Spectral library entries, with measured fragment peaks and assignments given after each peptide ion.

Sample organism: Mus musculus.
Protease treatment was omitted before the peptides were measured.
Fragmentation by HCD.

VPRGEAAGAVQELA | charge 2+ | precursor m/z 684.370
101.0715 25 immonium Q
102.0555 19 immonium E
110.0717 9
120.0811 22
123.0807 9
129.1024 51
132.1020 11
136.0618 9
136.0758 21
143.1180 12
166.0863 17
169.0860 10
184.0734 22
197.1285 12 b2
203.1391 36 y2
209.0922 13
215.1027 15
215.1391 14
225.1233 11
228.1344 36 int. GAV
230.1135 10
240.0981 9 int. GEA-H2O
241.0818 18
243.1339 25
258.1086 63 int. GEA
354.1663 9
357.1768 19 int. VQE
359.0286 10
371.1926 20 int. QEL
403.2320 14
405.2169 40 b9++
429.0888 9
442.2299 17 y4-H2O
451.7584 42
454.7513 22 b10++
463.2644 12
469.2462 20
482.3083 11
518.7806 41 b11++
533.7675 41
569.3040 9
570.2762 9
583.3017 75 b12++
590.3091 10
610.3317 11 b6
651.3824 15
662.9696 29
663.3036 30
663.6383 12
681.3679 19 b7
708.4042 10
710.3583 14
738.3898 15 b8
781.4312 11 a9
805.4571 11
809.4263 100 b9
880.4617 19
880.4988 27 a10
902.5092 15
908.4946 97 b10
979.5317 20
1036.5530 36 b11
1107.5908 9
1165.5964 56 b12
Confidence: very strong, 99%

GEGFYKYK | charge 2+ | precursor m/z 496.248
102.0556 11 immonium E
110.0718 10
114.0555 8
116.0711 36
120.0812 32 immonium F
124.0397 15
129.0662 8
129.1026 86 y1-H2O
130.0502 18
130.0866 17 y1-NH3
133.0611 20
136.0620 13
136.0760 50 immonium Y
137.0964 9
141.0661 71
147.0766 9
147.1130 23 y1
159.0767 100 a2
162.0222 16
169.0974 7
171.1018 7
177.1025 30 int. GF-CO
178.0726 5
179.0488 65
183.1495 12
184.0737 9
187.0716 70 b2
199.0716 7
201.1237 10
203.1029 8
205.0975 9 int. GF
211.1444 14
217.0822 7
217.1550 8
230.1139 7
233.0594 16
234.1087 10
243.0979 6
244.0932 25 b3
247.1444 6
285.1642 5
292.1659 44 y2-H2O
308.0914 56
310.1764 35 y2
317.1900 8
331.1873 6
363.1666 10
368.1611 9 int. GFY
374.7055 8 y5++
380.2382 9
381.2138 10
382.2176 28
403.2163 30 y6++
438.2717 17 y3
455.2294 6 int. YKY
456.7349 9
458.7323 23 y7-H2O++
548.2838 7
601.3352 40 y4
659.3195 12
661.3676 11
748.4039 10 y5
760.4361 8
805.4252 64 y6
Confidence: very strong, 99%

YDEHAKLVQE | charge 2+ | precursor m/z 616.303
102.0556 7 immonium E
102.0920 9
110.0718 29 immonium H
116.0711 8
129.1026 21
130.0502 17 y1-H2O
136.0760 67 immonium Y
147.0766 8
148.0606 27 y1
171.1130 8
184.1699 8
185.1651 14 int. LV-CO
209.1036 8 int. HA
213.1600 8 int. LV
228.1346 25 int. VQ
232.1182 10
233.0924 12
241.0822 30
249.0985 12 int. EH-H2O
251.1029 19 a2
258.1089 100 y2-H2O
259.0928 80 y2-NH3
267.1091 21 int. EH
276.1194 43 y2
279.0979 37 b2
287.1717 9
360.1405 9
375.1879 8 y3
412.7354 25 y7++
428.1850 11
457.2774 9
459.7378 8
464.7489 20
467.2619 24
467.3486 9
468.2516 12 y8-H2O++
470.7300 10
477.2568 15 y8++
478.7460 13 b8++
485.2722 6
485.3591 21
487.2593 10
517.2050 14 a4
520.2643 8
534.2610 7 b9-NH3++
534.7699 12 y9++
542.7755 9 b9++
545.1998 18 b4
549.3515 6
551.7808 7
561.3151 9
588.2420 9
607.7884 13 p-NH3++
633.2632 7
660.3832 7
678.3930 7
687.4044 23 y6
744.3320 16 b6
824.4634 12 y7
839.4054 22 b7-H2O
855.3640 20
857.4159 24 b7
956.4847 30 b8
968.4482 20
Confidence: very strong, 99%